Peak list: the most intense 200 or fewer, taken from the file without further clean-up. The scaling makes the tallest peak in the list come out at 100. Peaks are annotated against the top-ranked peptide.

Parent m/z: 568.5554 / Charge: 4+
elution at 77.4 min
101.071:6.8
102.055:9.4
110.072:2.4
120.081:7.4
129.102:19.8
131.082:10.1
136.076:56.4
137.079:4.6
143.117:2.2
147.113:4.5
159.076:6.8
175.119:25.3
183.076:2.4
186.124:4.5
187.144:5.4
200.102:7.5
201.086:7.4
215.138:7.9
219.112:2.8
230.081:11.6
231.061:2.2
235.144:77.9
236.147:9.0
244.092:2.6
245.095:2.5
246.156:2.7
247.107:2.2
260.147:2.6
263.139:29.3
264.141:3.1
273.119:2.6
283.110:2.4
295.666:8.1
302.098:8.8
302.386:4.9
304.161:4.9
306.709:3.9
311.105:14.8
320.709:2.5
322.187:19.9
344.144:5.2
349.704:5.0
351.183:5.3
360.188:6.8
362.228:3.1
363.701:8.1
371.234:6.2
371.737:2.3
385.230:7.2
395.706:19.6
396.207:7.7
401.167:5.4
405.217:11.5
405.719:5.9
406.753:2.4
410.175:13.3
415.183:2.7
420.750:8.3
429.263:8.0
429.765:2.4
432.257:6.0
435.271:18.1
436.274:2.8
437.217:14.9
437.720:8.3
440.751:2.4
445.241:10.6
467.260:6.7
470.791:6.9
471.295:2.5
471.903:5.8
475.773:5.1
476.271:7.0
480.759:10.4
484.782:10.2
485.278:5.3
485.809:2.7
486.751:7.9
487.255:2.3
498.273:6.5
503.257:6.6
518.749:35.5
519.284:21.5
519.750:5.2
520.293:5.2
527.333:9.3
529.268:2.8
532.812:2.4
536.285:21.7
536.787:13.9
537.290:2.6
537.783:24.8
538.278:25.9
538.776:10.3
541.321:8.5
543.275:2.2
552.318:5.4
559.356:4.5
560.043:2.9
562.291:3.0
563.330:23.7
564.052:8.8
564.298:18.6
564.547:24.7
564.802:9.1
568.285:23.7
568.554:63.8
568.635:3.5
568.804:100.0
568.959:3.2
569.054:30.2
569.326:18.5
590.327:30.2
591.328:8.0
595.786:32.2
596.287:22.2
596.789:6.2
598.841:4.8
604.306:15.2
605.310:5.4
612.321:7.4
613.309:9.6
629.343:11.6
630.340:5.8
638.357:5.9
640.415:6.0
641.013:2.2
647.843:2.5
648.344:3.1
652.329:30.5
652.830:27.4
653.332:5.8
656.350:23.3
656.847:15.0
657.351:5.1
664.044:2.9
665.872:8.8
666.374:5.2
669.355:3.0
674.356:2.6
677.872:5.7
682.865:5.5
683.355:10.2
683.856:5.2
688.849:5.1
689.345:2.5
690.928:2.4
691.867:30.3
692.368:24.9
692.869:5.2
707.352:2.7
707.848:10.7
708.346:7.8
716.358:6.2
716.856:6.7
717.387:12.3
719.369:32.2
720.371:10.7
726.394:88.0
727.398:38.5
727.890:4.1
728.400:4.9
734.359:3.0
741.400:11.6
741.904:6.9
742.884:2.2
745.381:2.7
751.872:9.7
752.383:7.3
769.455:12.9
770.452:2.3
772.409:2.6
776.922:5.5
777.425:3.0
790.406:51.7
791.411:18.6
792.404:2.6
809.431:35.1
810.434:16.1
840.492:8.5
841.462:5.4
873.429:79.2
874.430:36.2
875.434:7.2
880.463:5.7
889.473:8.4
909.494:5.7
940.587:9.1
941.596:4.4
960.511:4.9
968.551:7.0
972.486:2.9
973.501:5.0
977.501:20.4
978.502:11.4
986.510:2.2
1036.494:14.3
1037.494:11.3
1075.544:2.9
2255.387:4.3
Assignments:
175.119 y_1
304.161 y_2
432.257 y_3
519.284 y_4
260.147 y_4²⁺
590.327 y_5
295.666 y_5²⁺
719.369 y_6
360.188 y_6²⁺
790.406 y_7
395.706 y_7²⁺
889.473 y_8
445.241 y_8²⁺
960.511 y_9
480.759 y_9²⁺
1075.544 y_10
538.278 y_10²⁺
595.786 y_11²⁺
652.329 y_12²⁺
716.358 y_13²⁺
751.872 y_14²⁺
527.333 b_4
640.415 b_5
320.709 b_5²⁺
769.455 b_6
385.230 b_6²⁺
840.492 b_7
420.750 b_7²⁺
968.551 b_8
484.782 b_8²⁺
541.321 b_9²⁺
598.841 b_10²⁺
656.350 b_11²⁺
691.867 b_12²⁺
741.400 b_13²⁺
776.922 b_14²⁺
351.183 y_6-H2O²⁺
529.268 y_10-H2O²⁺
707.352 y_13-H2O²⁺
707.848 y_13-NH3²⁺
475.773 b_8-H2O²⁺
476.271 b_8-NH3²⁺
532.812 b_9-NH3²⁺
682.865 b_12-H2O²⁺
683.355 b_12-NH3²⁺
564.052 prec-H2O⁴⁺
564.298 prec-NH3⁴⁺
568.554 prec⁴⁺
302.098 internal-DDA
344.144 internal-LDD
401.167 internal-DDAV
415.183 internal-LDDA
101.071 imm Q
102.055 imm E
396.207 y_7²⁺ M+1
520.293 y_4 M+1
538.776 y_10²⁺ M+1
564.547 prec-NH3⁴⁺ M+1
564.802 prec-NH3⁴⁺ M+2
568.804 prec⁴⁺ M+1
569.054 prec⁴⁺ M+2
591.328 y_5 M+1
596.287 y_11²⁺ M+1
596.789 y_11²⁺ M+2
652.830 y_12²⁺ M+1
653.332 y_12²⁺ M+2
656.847 b_11²⁺ M+1
657.351 b_11²⁺ M+2
683.856 b_12-NH3²⁺ M+1
692.368 b_12²⁺ M+1
692.869 b_12²⁺ M+2
708.346 y_13-NH3²⁺ M+1
716.856 y_13²⁺ M+1
720.371 y_6 M+1
741.904 b_13²⁺ M+1
770.452 b_6 M+1
777.425 b_14²⁺ M+1
791.411 y_7 M+1
Potential peptides: {"LRKELEAQLDDAVAEASKER": "99%"}
PTMs: none; Molecular formula: C95H163N29O35; Explained intensity: 46%; Bond coverage: 16 of 19; From protein: Serine/threonine-protein kinase MRCK beta (CDC42BPB, Q9Y5S2); Position in protein: 625-644; Order taken from the database: L1-E4

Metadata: Biological source: Homo sapiens. Sample conditions: material: cultured breast cancer cells. Proteolysis: trypsin. Fragmentation was done with HCD.